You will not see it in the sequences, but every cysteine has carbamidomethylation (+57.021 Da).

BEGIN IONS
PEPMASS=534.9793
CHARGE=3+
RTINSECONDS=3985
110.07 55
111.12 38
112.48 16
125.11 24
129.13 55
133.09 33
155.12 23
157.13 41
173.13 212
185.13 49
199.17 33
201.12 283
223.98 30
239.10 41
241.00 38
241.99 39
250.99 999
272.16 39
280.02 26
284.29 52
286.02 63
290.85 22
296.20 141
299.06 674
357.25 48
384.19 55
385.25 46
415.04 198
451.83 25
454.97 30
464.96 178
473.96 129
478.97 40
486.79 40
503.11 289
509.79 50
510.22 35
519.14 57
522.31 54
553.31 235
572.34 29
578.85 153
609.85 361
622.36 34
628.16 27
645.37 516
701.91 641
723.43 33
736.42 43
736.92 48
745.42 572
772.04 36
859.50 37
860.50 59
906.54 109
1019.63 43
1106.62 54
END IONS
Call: LSLAISASHLILHID (prob. 99%)
Molecular formula: C73H123N19O21
Theoretical neutral mass: 1601.9141 Da
Precursor mass error: +1.2 ppm
Intensity explained: 48%
Organism: Homo sapiens
Order not fixed by the main ion series: A7-S8, H9-L12, H13-D15
Explained peaks: y3 384.19; y7 860.50; y9++ 509.79; y10++ 553.31; y11++ 609.85; y12++ 645.37; y13++ 701.91; y14++ 745.42; b2 201.12; b4 385.25; y14-H2O++ 736.42; b3-H2O 296.20; a2 173.13; a4 357.25; int. LA-CO 157.13; int. LA 185.13; int. SLA 272.16; Imm-H 110.07; y14-H2O++ 13C 736.92

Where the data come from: This sample is of Homo sapiens origin. Ion dissociation was performed by HCD.